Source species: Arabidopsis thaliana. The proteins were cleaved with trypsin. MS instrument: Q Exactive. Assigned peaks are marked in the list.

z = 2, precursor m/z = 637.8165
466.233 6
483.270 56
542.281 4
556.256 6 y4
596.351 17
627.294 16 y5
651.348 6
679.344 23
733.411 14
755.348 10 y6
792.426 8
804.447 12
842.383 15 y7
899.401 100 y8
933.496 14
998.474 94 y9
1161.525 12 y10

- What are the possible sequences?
  LYVGSQAMSYR
Posterior probability: 99%
Further peaks fit a co-eluting peptide: DLLEAHIPPGGR [z=2] - 483.270 = y5, 542.281 = b5, 596.351 = y6, 679.344 = b6, 733.411 = y7, 792.426 = b7, 804.447 = y8, 933.496 = y9